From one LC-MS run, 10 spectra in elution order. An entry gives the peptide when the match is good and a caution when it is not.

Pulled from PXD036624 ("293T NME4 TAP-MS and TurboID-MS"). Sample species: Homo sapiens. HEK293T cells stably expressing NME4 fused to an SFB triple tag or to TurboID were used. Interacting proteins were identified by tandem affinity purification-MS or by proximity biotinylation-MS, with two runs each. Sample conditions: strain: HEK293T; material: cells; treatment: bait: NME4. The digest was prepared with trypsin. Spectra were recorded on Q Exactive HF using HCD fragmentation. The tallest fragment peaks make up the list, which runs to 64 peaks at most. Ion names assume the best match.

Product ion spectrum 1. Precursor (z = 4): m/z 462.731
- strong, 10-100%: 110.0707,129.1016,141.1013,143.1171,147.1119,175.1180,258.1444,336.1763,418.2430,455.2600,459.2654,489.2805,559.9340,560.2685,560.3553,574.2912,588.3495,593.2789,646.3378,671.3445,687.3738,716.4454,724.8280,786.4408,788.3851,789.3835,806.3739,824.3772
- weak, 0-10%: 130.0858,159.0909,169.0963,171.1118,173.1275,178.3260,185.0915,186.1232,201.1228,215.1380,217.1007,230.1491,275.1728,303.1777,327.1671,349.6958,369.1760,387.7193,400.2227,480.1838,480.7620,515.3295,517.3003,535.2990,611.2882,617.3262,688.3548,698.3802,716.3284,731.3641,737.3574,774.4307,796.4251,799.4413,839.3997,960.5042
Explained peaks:
129.1016: y1-H2O
143.1171: a2
724.8280: y11²⁺
560.2685: y13³⁺ isotope
646.3378: y5
258.1444: b5²⁺
559.9340: y13³⁺
147.1119: y1
593.2789: b10-NH3²⁺
171.1118: b2
517.3003: y4
774.4307: y6
159.0909: immonium W
275.1728: y2
130.0858: y1-NH3
480.7620: y7²⁺
387.7193: y6²⁺
960.5042: y7
839.3997: y13²⁺
Likeliest peptide: AVTKDEDEWKELEQK
Certainty: very high
Other contenders: none in contention
Intensity explained: 33%

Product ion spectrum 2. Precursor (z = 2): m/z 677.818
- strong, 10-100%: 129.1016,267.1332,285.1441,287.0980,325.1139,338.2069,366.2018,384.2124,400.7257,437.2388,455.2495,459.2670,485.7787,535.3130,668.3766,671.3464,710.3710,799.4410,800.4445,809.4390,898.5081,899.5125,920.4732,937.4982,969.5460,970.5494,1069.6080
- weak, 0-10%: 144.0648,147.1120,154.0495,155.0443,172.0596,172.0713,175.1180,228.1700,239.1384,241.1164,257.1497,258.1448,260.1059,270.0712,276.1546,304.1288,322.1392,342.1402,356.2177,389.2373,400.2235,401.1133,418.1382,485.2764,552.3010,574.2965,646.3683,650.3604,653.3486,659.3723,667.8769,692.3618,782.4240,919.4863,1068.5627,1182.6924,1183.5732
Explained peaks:
710.3710: y6
287.0980: b3
809.4390: y7
129.1016: y1-H2O
920.4732: y8-NH3
937.4982: y8
276.1546: y2
389.2373: y3
172.0713: b2
552.3010: y4
258.1448: y2-H2O
270.0712: b3-NH3
418.1382: b4
1183.5732: y10
147.1120: y1
653.3486: y5
401.1133: b4-NH3
155.0443: b2-NH3
692.3618: y6-H2O
919.4863: y8-H2O
Likeliest peptide: GNDMQVGTYIEK
Certainty: very high
Other contenders: none in contention
Intensity explained: 21%

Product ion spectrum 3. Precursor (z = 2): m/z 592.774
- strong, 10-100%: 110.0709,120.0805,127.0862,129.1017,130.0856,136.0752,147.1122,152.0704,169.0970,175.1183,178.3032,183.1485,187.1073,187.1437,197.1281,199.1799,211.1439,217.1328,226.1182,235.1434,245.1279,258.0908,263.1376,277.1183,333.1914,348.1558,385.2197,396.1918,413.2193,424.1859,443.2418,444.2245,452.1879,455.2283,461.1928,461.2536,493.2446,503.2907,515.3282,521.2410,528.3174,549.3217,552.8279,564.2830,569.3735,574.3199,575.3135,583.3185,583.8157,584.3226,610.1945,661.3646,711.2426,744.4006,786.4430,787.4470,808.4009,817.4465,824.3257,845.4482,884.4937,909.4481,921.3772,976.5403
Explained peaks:
129.1017: y1-H2O
909.4481: y7
661.3646: y5
147.1122: y1
845.4482: y7-CH4SO
333.1914: y2
808.4009: y6
744.4006: y6-CH4SO
444.2245: y3-NH3
130.0856: y1-NH3
461.2536: y3
396.1918: y6-NH3²⁺
443.2418: y3-H2O
455.2283: y7²⁺
258.0908: b3-H2O
Likeliest peptide: GSMTM(+15.99)SIQWK
Certainty: high
Other contenders: none in contention
Intensity explained: 22%

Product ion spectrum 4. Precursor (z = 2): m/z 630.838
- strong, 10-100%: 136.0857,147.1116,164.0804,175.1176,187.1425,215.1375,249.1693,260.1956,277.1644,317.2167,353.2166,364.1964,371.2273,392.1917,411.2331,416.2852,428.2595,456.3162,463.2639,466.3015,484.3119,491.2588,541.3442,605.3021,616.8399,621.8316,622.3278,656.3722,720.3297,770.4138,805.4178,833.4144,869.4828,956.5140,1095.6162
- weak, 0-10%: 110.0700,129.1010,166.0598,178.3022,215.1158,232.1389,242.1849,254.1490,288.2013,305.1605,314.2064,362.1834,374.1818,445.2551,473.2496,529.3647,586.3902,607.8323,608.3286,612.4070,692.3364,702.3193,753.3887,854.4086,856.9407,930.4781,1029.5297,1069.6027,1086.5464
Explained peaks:
541.3442: b4
720.3297: y7
428.2595: int KLW
622.3278: precursor-NH3²⁺
621.8316: precursor-H2O²⁺
656.3722: b5
605.3021: y6
175.1176: y1
242.1849: b2
1029.5297: b9
1086.5464: b10
232.1389: y2
702.3193: y7-H2O
215.1158: y2-NH3
Likeliest peptide: LKLWDTSGQGR
Certainty: very low
Other contenders: LKWLDTSGQGR, very low
The peaks leave doubt about the order of one residue pair.

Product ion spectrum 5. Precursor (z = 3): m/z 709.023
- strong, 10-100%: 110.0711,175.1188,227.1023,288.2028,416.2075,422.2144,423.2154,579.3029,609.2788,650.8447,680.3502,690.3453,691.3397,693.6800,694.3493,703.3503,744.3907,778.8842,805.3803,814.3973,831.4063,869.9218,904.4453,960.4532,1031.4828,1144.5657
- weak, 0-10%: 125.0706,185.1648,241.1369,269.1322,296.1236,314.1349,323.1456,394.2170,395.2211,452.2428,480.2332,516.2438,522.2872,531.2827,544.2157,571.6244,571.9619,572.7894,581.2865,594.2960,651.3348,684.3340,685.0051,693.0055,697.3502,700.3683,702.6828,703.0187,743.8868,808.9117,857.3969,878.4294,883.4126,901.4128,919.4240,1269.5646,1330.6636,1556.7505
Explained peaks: none made
Likeliest peptide: no confident match

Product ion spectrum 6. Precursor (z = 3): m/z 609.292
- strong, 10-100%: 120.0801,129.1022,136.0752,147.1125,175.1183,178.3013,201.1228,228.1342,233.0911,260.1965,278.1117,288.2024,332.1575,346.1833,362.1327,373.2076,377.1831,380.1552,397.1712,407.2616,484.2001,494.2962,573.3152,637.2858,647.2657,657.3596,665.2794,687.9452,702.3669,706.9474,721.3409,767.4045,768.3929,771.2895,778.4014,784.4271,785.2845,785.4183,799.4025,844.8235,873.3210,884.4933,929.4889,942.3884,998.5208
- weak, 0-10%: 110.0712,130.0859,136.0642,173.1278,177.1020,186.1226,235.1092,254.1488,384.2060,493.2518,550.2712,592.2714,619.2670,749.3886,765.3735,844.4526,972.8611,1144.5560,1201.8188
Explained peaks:
136.0752: immonium Y
657.3596: y5
785.4183: y6
120.0801: immonium F
768.3929: y6-NH3
494.2962: y4
278.1117: int YN
665.2794: b6
147.1125: y1
942.3884: b8
884.4933: y7
998.5208: y8
647.2657: b6-H2O
260.1965: y2
129.1022: y1-H2O
637.2858: a6
767.4045: y6-H2O
233.0911: b2-H2O
407.2616: y3
228.1342: int VQ
362.1327: b3-H2O
377.1831: int VYN
1144.5560: y9-NH3
384.2060: y6-H2O²⁺
130.0859: y1-NH3
235.1092: int SF
Likeliest peptide: YSEEGVYNVQYSFIK
Certainty: very high
Other contenders: none in contention
Intensity explained: 54%

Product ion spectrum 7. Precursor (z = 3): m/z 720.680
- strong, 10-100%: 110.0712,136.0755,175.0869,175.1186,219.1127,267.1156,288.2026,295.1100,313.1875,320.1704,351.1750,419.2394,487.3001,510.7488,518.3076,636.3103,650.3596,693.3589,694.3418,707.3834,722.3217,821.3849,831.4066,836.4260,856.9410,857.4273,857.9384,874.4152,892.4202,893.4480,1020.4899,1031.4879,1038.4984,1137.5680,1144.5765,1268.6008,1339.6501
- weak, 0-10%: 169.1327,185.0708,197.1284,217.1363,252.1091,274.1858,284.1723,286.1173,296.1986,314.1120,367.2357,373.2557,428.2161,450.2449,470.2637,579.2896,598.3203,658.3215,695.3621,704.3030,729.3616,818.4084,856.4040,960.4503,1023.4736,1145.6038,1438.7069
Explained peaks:
707.3834: y6
1038.4984: y8
836.4260: y7
510.7488: y8-H2O²⁺
267.1156: a2
1020.4899: y8-H2O
136.0755: immonium Y
1137.5680: y9
175.1186: y1
1339.6501: y11
1268.6008: y10
892.4202: b9
487.3001: y4
722.3217: b7
821.3849: b8
650.3596: y5
295.1100: b2
874.4152: b9-H2O
313.1875: int NVV
197.1284: int PV
274.1858: y2
1023.4736: b10
1438.7069: y12
818.4084: y7-H2O
367.2357: int PVVA
169.1327: int PV-CO
296.1986: int PVV
373.2557: y3
704.3030: b7-H2O
Likeliest peptide: YMSSGPVVAMVW(+15.99)EGYNVVR
Certainty: very high
Other contenders: none in contention
Intensity explained: 62%

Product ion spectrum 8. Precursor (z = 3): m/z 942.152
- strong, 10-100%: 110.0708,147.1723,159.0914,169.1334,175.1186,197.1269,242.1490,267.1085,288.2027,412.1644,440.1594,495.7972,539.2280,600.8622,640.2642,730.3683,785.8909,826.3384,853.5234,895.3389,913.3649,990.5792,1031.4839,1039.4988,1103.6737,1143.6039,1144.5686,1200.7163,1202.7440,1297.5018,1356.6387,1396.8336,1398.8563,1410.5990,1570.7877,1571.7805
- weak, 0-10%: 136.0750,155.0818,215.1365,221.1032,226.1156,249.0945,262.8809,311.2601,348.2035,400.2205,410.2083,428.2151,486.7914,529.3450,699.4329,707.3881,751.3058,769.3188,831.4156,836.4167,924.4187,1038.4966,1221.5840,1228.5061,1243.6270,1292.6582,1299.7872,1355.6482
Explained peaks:
853.5234: y8
1200.7163: y11
440.1594: b3
1396.8336: y13
110.0708: immonium H
600.8622: y11²⁺
539.2280: b4
288.2027: y2
990.5792: y9
175.1186: y1
913.3649: b8
169.1334: int PV-CO
159.0914: immonium W
1297.5018: b11-H2O
1410.5990: b12-H2O
1143.6039: y21²⁺
826.3384: b7
267.1085: int EH
495.7972: y9²⁺
197.1269: int PV
242.1490: int LGA
412.1644: a3
1103.6737: y10
751.3058: b6-H2O
1228.5061: b10
348.2035: int PLH
1299.7872: y12
529.3450: y5
769.3188: b6
Likeliest peptide: (+42.01)-MEHVTEGSWESLPVPLHPQVLGALR
Certainty: very high
Other contenders: none in contention
Intensity explained: 66%

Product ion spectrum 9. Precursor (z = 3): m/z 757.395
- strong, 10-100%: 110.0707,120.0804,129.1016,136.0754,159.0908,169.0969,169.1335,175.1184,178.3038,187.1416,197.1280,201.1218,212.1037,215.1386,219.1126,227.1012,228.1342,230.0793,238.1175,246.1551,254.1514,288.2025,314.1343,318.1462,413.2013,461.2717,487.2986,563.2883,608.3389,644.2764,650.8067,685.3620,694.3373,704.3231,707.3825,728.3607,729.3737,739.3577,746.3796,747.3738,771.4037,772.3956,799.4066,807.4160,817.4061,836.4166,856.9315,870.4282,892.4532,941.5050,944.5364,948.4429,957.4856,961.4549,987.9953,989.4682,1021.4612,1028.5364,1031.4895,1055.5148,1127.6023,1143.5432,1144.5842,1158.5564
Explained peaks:
1028.5364: y9
771.4037: y6
136.0754: immonium Y
941.5050: y8
608.3389: y5
197.1280: b2-H2O
817.4061: b8
120.0804: immonium F
129.1016: y1-H2O
413.2013: b4-H2O
1127.6023: y10
461.2717: y4
746.3796: b7
215.1386: b2
187.1416: a2
799.4066: b8-H2O
728.3607: b7-H2O
Likeliest peptide: LTESLAMAPASAVSGLYFSNLK
Certainty: high
Other contenders: none in contention
Intensity explained: 33%

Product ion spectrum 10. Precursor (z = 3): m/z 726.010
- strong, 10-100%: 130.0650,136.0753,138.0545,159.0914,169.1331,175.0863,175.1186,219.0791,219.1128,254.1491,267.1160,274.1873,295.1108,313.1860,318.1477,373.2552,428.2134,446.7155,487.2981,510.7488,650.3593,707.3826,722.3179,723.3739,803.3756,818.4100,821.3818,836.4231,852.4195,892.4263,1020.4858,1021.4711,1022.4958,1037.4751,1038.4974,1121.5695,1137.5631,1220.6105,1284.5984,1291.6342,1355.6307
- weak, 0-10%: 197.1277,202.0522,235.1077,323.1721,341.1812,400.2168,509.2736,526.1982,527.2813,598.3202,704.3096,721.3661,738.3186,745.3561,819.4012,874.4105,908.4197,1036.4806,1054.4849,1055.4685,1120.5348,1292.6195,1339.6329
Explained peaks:
1038.4974: y8
707.3826: y6
836.4231: y7
267.1160: a2
1137.5631: y9
136.0753: immonium Y
159.0914: immonium W
175.1186: y1
722.3179: b7
487.2981: y4
1020.4858: y8-H2O
219.0791: int MS
1291.6342: y11-CH4SO
318.1477: int VAM(+15.99)
821.3818: b8
1021.4711: y8-NH3
510.7488: y8-H2O²⁺
274.1873: y2
169.1331: int PV-CO
295.1108: b2
650.3593: y5
803.3756: b8-H2O
892.4263: b9
1355.6307: y11
1284.5984: y10
818.4100: y7-H2O
373.2552: y3
1220.6105: y10-CH4SO
254.1491: int GPV
313.1860: int NVV
704.3096: b7-H2O
341.1812: int SGPV
874.4105: b9-H2O
526.1982: b5
819.4012: y7-NH3
197.1277: int PV
Likeliest peptide: YMSSGPVVAM(+15.99)VW(+15.99)EGYNVVR
Certainty: very high
Other contenders: none in contention
Intensity explained: 68%